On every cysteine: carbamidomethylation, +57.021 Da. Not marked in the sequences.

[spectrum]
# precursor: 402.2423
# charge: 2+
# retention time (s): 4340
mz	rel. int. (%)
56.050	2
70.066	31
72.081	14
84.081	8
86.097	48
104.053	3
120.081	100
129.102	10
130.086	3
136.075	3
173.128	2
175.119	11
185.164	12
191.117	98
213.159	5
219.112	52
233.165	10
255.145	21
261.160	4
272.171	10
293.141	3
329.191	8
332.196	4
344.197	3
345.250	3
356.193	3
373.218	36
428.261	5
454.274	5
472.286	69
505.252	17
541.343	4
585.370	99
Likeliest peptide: AFLVTPR
Probability correct: 0.99
Formula: C38H62N10O9; Precursor error: -0.1 ppm; Share of listed intensity explained: 89%; Bond coverage: 5 of 6; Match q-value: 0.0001; Precursor neutral mass: 802.470 Da; Stretches of unproven order: A1-F2
Fragment matches:
  70.07 immonium P
  72.08 immonium V
  86.10 immonium L/I
  120.08 immonium F
  175.12 y1
  185.16 internal LV-28
  191.12 a2
  213.16 internal LV
  219.11 b2
  233.17 internal FL-28
  255.15 y2-17
  261.16 internal FL
  272.17 y2
  332.20 b3
  356.19 y3-17
  373.22 y3
  454.27 y4-18
  472.29 y4
  585.37 y5

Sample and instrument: The sample was digested using trypsin. MS/MS acquired on Q Exactive Plus.